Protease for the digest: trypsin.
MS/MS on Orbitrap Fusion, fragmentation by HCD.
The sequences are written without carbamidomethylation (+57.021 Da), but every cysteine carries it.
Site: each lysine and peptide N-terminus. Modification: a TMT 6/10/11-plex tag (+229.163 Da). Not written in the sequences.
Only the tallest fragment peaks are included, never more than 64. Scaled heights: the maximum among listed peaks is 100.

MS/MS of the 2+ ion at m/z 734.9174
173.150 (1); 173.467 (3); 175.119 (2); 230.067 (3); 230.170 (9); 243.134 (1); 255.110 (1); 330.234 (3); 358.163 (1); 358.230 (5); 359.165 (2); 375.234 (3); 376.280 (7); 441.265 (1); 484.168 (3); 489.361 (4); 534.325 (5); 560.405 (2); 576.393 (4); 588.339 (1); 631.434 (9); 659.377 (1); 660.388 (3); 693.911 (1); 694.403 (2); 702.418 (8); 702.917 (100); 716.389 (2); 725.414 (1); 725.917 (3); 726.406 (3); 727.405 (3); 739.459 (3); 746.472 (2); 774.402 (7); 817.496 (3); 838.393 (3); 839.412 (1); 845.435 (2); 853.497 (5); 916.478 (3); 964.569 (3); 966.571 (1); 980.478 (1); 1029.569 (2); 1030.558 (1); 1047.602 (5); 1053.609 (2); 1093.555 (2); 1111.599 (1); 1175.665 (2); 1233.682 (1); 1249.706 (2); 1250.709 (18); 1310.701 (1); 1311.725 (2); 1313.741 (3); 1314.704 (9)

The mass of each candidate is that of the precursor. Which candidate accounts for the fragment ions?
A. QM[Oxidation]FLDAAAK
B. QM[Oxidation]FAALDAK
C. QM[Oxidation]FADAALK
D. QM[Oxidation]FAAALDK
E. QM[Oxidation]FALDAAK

Choose C, QM[Oxidation]FADAALK.

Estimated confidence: confident
What each peak is:
m/z 702.917: precursor-CH4SO(2+)
m/z 230.170: cleaved tag
m/z 631.434: y4
m/z 376.280: y1
m/z 774.402: b5-CH4SO
m/z 358.230: b1
m/z 1047.602: y8-CH4SO
m/z 489.361: y2
m/z 838.393: b5
m/z 817.496: y6
m/z 725.917: precursor-H2O(2+)
m/z 726.406: precursor-NH3(2+)
m/z 330.234: a1
m/z 964.569: y7
m/z 916.478: b7-CH4SO
m/z 746.472: y5
m/z 845.435: b6-CH4SO
m/z 560.405: y3
m/z 1093.555: b8
m/z 659.377: b4-CH4SO
m/z 588.339: b3-CH4SO
m/z 1111.599: y8
m/z 980.478: b7
m/z 441.265: b2-CH4SO